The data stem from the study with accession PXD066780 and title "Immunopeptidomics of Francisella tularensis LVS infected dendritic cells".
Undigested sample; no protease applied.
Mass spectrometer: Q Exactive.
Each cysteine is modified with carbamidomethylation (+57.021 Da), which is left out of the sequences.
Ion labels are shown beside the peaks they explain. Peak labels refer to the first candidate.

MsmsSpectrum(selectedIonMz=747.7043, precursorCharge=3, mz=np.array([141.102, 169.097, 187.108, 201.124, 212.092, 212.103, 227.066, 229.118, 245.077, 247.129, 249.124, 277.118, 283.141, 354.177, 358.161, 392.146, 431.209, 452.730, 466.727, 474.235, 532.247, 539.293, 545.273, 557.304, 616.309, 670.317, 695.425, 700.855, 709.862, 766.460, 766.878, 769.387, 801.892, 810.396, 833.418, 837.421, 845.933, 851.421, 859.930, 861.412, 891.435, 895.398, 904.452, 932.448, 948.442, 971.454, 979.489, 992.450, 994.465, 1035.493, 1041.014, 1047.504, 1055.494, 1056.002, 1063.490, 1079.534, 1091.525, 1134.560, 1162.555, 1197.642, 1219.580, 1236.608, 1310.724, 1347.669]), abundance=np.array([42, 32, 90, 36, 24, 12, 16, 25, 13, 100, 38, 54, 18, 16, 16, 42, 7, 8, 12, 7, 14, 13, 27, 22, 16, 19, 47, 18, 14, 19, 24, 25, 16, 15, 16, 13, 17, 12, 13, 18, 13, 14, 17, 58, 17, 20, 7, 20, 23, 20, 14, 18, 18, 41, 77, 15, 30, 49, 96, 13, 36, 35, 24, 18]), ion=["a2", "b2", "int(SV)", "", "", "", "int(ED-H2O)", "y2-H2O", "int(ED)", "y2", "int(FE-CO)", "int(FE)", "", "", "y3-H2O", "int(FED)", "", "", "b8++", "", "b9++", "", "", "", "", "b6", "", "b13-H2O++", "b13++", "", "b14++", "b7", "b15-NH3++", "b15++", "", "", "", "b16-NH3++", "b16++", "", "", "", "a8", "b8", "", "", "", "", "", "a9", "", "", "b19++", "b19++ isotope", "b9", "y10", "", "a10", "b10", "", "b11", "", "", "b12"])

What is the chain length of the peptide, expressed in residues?
20 residues.

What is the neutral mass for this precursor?
First m/z − 1.00728, then × 3: 2240.091 Da.

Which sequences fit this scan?
APSEERVYMVGKANSVFEDL (prob. 0.99)

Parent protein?
Renin receptor (Atp6ap2, Q9CYN9, Mus musculus), residues 129 to 148.

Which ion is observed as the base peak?
The peak at m/z 247.129 is assigned to y2, which represents the last 2 residues (DL), charge 1+.